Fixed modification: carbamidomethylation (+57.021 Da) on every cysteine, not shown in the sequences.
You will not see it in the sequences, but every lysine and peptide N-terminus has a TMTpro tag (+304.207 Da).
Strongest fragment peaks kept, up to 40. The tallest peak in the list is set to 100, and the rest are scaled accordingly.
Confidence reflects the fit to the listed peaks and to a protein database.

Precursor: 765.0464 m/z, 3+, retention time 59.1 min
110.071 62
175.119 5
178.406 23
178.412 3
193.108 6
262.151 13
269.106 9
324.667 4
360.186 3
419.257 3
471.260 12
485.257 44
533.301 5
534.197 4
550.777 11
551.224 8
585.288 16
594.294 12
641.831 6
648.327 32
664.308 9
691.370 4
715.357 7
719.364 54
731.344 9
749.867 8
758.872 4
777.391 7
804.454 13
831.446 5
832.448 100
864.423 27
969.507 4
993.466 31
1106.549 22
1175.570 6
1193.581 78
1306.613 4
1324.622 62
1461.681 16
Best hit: NNDALHMSLESLICESR
Match probability: 0.99
Modified residues: only the fixed ones; Molecular formula: C88[13C]7H158N26[15N]2O33S2; Theoretical neutral mass: 2292.1163 Da; Precursor mass error: +0.5 ppm; Backbone bonds with an ion: 15 of 16; Organism: Homo sapiens; Observed mass: 2292.117 Da
Annotation:
175.12: y1
262.15: y2
551.22: y4
664.31: y5
777.39: y6
864.42: y7
993.47: y8
1106.55: y9
1193.58: y10
1324.62: y11
1461.68: y12
731.34: y12++
419.26: b1
533.30: b2
648.33: b3
719.36: b4
832.45: b5
969.51: b6
485.26: b6++
550.78: b7++
594.29: b8++
715.36: b10++
758.87: b11++
534.20: y4-NH3
1175.57: y10-H2O
1306.61: y11-H2O
585.29: b8-H2O++
641.83: b9-H2O++
749.87: b11-H2O++
691.37: a4
804.45: a5
269.11: int. HM
110.07: imm(H)

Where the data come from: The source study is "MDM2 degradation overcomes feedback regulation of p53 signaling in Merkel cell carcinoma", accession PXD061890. The material is from Homo sapiens. Proteins were subjected to digestion with trypsin. How were the spectra acquired? On Orbitrap Fusion Lumos, using HCD.